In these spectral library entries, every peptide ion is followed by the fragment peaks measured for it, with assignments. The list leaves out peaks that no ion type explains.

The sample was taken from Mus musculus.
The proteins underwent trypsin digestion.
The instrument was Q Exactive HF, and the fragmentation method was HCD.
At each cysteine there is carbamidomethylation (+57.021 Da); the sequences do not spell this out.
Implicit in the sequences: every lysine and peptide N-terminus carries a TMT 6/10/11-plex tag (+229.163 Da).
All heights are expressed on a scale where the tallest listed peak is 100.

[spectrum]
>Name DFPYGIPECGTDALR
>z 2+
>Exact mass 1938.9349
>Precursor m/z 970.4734
mz	Rel. Int. (%)	ion
136.08	9	imm(Y)
158.09	7	y1-NH3
175.12	59	y1
230.17	48	intact tag
318.14	5	int PYG
345.20	100	b1
359.24	56	y3
464.27	33	a2
492.27	20	b2
660.23	11	int PECGTD
724.39	7	a4
752.38	8	b4
792.36	8	y7
809.40	43	b5
894.49	10	a6
922.48	11	b6
1018.46	20	y9
1448.68	9	y13
1449.68	9	y13 13C
1595.75	8	y14
ID confidence: almost certain

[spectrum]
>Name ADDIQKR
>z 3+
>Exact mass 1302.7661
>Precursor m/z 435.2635
mz	Rel. Int. (%)	ion
158.09	8	y1-NH3
175.12	37	y1
230.17	58	intact tag
273.21	7	a1
301.21	10	b1
387.26	21	y4^2+
416.23	33	b2
444.78	6	y5^2+
486.32	3	int QK
515.35	11	y2-NH3
531.26	100	b3
616.35	2	a4
643.41	9	y3-NH3
644.35	10	b4
772.40	5	b5
ID confidence: highly likely
Competing matches: ADDLQKR (less likely)